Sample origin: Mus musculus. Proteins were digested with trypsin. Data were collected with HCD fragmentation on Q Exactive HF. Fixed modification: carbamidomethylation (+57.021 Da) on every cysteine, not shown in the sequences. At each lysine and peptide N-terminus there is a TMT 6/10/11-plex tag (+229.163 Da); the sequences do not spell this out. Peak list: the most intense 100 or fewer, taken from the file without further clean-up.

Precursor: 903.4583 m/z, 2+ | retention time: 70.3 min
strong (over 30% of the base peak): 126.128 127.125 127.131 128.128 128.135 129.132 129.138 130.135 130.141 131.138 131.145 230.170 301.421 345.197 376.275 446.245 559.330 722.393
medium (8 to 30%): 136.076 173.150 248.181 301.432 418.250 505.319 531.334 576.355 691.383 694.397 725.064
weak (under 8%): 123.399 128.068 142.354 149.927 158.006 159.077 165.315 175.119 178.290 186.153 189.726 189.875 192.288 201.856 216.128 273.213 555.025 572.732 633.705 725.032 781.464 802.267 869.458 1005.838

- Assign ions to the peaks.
  376.275,y1
505.319,y2
576.355,y3
691.383,y4
345.197,b1
446.245,b2
559.330,b3
722.393,b4
869.458,b5
418.250,a2
531.334,a3
694.397,a4
136.076,immonium Y
230.170,whole tag
126.128,reporter
127.125,reporter
127.131,reporter
128.128,reporter
128.135,reporter
129.132,reporter
129.138,reporter
130.135,reporter
130.141,reporter
131.138,reporter
131.145,reporter

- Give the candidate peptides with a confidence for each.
  DTLYFMDDAEK
Confidence: near certain

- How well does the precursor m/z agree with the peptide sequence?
  Referenced to the computed m/z of 903.4552, the error is +3.4 ppm.

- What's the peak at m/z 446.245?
  m/z 446.245 represents b2, namely the first 2 residues (DT), charge 1+.